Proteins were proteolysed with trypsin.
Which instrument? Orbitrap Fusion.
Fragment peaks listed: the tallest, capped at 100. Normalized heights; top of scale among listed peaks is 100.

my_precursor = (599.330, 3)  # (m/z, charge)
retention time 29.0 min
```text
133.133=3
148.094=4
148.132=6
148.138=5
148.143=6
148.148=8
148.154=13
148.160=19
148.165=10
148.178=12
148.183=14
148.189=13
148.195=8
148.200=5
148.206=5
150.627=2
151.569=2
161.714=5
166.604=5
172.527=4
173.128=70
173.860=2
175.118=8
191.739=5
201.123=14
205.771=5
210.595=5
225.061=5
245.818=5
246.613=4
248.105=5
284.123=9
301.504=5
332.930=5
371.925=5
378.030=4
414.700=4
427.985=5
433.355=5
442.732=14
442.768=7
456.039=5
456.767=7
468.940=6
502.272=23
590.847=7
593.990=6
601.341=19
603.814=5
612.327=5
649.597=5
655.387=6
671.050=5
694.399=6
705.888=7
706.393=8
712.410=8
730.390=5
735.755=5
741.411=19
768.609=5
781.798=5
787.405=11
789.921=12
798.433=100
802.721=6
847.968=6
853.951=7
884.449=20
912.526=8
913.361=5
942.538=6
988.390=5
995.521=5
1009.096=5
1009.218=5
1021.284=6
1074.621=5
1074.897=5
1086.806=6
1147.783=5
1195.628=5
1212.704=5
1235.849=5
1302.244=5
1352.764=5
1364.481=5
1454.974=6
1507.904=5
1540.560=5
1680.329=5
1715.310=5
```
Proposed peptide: TVNALRKEPGEVGQAAR - 99%
Modifications: none
Elemental formula: C75H130N26O25
Calculated monoisotopic mass: 1794.9700 Da
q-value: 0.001
Observed mass: 1794.968 Da
Stretches of unproven order: L5-R6, K7-E8, G10-E11, G13-A16
Ions assigned: y15++ (798.433) | a2 (173.128) | y5 (502.272) | y9 (884.449) | y6 (601.341) | y14++ (741.411) | b2 (201.123) | y9++ (442.732) | y15-NH3++ (789.921) | y8 (787.405) | EPG internal (284.123) | y1 (175.118) | b8 (912.526) | y13++ isotope (706.393) | b8++ (456.767) | y13++ (705.888) | b6 (655.387) | y16++ (847.968)